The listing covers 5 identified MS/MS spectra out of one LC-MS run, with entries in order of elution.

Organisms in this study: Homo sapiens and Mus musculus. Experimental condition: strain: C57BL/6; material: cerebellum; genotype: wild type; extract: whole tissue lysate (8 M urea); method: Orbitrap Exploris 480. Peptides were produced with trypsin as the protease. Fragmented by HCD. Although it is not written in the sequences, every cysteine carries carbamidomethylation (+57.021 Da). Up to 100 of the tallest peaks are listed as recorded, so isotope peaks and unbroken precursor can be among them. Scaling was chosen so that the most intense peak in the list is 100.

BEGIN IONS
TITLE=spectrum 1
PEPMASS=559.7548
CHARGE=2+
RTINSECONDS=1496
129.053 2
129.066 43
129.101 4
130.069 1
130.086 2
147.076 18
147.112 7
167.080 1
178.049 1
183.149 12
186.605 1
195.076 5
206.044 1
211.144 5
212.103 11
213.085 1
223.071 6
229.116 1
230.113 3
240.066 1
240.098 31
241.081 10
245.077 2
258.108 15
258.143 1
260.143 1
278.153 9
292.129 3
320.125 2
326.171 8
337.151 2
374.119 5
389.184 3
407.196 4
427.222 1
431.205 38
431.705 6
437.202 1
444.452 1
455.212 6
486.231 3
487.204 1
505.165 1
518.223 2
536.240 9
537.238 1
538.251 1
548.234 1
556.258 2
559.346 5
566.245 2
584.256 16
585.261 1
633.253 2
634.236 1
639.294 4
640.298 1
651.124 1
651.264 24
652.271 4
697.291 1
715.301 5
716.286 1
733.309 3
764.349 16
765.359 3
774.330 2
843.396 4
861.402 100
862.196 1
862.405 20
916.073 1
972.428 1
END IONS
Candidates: {"EQPLDEEMK": 0.99}
Assignments: 129.101 -> y1-H2O, 130.086 -> y1-NH3, 147.112 -> y1, 183.149 -> int(PL-CO), 211.144 -> int(PL), 230.113 -> a2, 240.098 -> b2-H2O, 241.081 -> b2-NH3, 245.077 -> int(DE), 258.108 -> b2, 260.143 -> y2-H2O, 278.153 -> y2, 326.171 -> int(PLD), 337.151 -> b3-H2O, 374.119 -> int(DEE), 389.184 -> y3-H2O, 407.196 -> y3, 431.205 -> y7^2, 431.705 -> y7^2 isotope, 455.212 -> int(PLDE), 486.231 -> y8-H2O^2, 487.204 -> int(LDEE), 518.223 -> y4-H2O, 536.240 -> y4, 537.238 -> y4 isotope, 566.245 -> b5-NH3, 584.256 -> int(PLDEE), 585.261 -> int(PLDEE) isotope, 633.253 -> y5-H2O, 634.236 -> y5-NH3, 651.264 -> y5, 652.271 -> y5 isotope, 715.301 -> int(PLDEEM), 764.349 -> y6, 765.359 -> y6 isotope, 843.396 -> y7-H2O, 861.402 -> y7, 862.405 -> y7 isotope, 972.428 -> y8-NH3

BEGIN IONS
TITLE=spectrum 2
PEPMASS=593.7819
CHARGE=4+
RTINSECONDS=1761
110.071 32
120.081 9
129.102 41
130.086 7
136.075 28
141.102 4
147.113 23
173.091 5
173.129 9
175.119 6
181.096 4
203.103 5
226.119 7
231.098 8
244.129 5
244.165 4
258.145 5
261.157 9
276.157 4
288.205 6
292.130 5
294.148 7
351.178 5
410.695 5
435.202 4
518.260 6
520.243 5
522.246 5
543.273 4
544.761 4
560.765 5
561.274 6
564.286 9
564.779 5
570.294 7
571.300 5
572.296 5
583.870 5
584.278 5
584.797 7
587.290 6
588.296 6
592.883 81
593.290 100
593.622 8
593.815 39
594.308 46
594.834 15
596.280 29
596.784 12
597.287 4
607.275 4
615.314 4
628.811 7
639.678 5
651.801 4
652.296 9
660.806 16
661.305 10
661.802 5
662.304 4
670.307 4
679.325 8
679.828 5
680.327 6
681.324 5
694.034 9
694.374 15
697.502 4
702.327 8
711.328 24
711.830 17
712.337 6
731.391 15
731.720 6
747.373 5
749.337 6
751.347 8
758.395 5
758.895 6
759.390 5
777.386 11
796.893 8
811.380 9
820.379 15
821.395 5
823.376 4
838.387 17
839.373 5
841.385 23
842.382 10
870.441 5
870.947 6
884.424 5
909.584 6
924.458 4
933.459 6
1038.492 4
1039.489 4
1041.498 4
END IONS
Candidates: {"APHWTSASLTEAAAHPHSPEM[+15.9949]K": 0.99}
Assignments: 110.071 -> Imm-H, 129.102 -> y1-H2O, 130.086 -> y1-NH3, 141.102 -> a2, 147.113 -> y1, 294.148 -> y2, 351.178 -> int(AAAH), 410.695 -> b8-H2O^2, 520.243 -> y4, 522.246 -> int(PHWT), 560.765 -> y10^2, 564.286 -> y11-CH4SO^2, 596.280 -> y11^2, 596.784 -> y11^2 isotope, 597.287 -> y11^2 2nd isotope, 607.275 -> y5, 651.801 -> y12-H2O^2, 652.296 -> y12-NH3^2, 660.806 -> y12^2, 661.305 -> y12^2 isotope, 661.802 -> y12^2 2nd isotope, 662.304 -> y12^2 3rd isotope, 679.325 -> y13-CH4SO^2, 679.828 -> y13-CH4SO^2 isotope, 680.327 -> y13-CH4SO^2 2nd isotope, 702.327 -> y13-H2O^2, 711.328 -> y13^2, 711.830 -> y13^2 isotope, 712.337 -> y13^2 2nd isotope, 751.347 -> b7, 777.386 -> y7-CH4SO, 811.380 -> y15^2, 820.379 -> b8-H2O, 823.376 -> y7-H2O, 838.387 -> b8, 841.385 -> y7, 842.382 -> y7 isotope, 933.459 -> b9-H2O

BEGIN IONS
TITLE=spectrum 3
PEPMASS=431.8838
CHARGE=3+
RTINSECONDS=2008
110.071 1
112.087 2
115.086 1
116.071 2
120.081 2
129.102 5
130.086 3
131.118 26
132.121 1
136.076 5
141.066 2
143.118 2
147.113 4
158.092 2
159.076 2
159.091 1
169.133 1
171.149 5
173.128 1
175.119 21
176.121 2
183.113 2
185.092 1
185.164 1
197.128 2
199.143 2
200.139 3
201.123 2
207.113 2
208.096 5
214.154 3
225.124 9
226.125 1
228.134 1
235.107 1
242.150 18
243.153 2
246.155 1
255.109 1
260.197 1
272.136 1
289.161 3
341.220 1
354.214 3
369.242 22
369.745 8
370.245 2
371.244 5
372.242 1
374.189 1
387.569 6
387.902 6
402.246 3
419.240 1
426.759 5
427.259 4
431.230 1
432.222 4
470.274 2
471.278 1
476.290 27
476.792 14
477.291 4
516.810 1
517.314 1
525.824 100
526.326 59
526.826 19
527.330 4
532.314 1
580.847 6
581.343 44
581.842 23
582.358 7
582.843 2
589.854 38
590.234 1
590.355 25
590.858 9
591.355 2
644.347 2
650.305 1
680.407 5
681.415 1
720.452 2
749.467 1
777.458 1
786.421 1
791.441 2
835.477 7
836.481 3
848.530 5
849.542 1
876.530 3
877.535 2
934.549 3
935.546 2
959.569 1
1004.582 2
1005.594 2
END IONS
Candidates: {"YASWAANQINR": 0.90}
Assignments: 112.087 -> Imm-R-NH3, 136.076 -> Imm-Y, 158.092 -> y1-NH3, 159.091 -> Imm-W, 175.119 -> y1, 176.121 -> y1 isotope, 207.113 -> a2, 235.107 -> b2, 272.136 -> y2-NH3, 289.161 -> y2, 402.246 -> y3, 644.347 -> y5, 786.421 -> y7

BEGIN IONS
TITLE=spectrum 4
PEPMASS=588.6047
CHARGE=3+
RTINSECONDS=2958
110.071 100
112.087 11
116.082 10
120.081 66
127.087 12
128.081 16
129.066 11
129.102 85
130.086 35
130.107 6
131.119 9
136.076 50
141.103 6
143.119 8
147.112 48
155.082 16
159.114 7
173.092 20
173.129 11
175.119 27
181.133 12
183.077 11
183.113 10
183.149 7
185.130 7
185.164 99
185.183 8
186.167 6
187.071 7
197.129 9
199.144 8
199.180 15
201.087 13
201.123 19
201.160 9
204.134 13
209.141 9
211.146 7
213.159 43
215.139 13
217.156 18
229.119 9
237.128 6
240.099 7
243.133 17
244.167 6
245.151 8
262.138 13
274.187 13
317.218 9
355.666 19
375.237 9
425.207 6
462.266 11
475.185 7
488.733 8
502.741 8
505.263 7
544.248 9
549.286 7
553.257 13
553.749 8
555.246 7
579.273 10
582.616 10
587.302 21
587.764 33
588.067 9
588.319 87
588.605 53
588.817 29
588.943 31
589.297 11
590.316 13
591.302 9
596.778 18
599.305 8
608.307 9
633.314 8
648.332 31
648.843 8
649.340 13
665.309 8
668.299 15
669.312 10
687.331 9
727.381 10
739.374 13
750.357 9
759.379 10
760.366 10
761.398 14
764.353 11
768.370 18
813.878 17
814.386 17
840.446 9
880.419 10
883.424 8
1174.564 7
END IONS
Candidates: {"HVDRSDFFTSFYDK": 0.99}
Assignments: 110.071 -> Imm-H, 112.087 -> Imm-R-NH3, 120.081 -> Imm-F, 129.102 -> y1-H2O, 130.086 -> y1-NH3, 130.107 -> y1-H2O isotope, 136.076 -> Imm-Y, 147.112 -> y1, 209.141 -> a2, 262.138 -> y2, 355.666 -> b6^2, 425.207 -> y3, 502.741 -> b8^2, 544.248 -> b9-H2O^2, 553.257 -> b9^2, 555.246 -> y4-NH3, 582.616 -> parent-H2O^3, 588.605 -> parent^3, 588.943 -> parent^3 isotope, 596.778 -> b10^2, 760.366 -> y6, 764.353 -> y12^2, 813.878 -> y13^2, 814.386 -> y13^2 isotope

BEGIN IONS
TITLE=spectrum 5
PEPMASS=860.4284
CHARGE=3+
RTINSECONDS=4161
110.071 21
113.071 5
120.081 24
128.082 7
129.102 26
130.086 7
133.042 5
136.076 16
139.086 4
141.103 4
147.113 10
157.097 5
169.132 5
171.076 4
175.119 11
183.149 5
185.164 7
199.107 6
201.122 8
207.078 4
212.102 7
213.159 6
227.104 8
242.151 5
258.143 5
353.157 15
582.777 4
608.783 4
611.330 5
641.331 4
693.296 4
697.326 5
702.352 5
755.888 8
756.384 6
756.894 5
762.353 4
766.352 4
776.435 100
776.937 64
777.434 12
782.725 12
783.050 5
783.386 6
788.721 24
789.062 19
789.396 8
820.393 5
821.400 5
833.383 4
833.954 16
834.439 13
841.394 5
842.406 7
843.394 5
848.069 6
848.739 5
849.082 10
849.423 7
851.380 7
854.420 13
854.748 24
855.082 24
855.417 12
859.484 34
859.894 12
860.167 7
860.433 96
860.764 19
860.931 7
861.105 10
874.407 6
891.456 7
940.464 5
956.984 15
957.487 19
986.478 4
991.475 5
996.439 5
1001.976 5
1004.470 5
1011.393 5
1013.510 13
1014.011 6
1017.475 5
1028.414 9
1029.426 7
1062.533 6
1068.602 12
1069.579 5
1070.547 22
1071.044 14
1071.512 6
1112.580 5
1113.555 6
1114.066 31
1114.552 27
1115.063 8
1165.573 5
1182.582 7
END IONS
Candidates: {"TNHSNIMDDPFIREHIEELLR": 0.90}
Assignments: 110.071 -> Imm-H, 120.081 -> Imm-F, 175.119 -> y1, 353.157 -> b3, 762.353 -> b13-H2O^2, 776.435 -> y12^2, 776.937 -> y12^2 isotope, 777.434 -> y12^2 2nd isotope, 833.954 -> y13^2, 854.420 -> parent-H2O^3, 854.748 -> parent-NH3^3, 855.082 -> parent-NH3^3 isotope, 855.417 -> parent-NH3^3 2nd isotope, 860.433 -> parent^3, 860.764 -> parent^3 isotope, 861.105 -> parent^3 2nd isotope, 891.456 -> y14^2, 956.984 -> y15^2, 957.487 -> y15^2 isotope, 1011.393 -> b9-NH3, 1013.510 -> y16^2, 1014.011 -> y16^2 isotope, 1028.414 -> b9, 1029.426 -> b9 isotope, 1070.547 -> y17^2, 1071.044 -> y17^2 isotope, 1114.066 -> y18^2, 1182.582 -> y19^2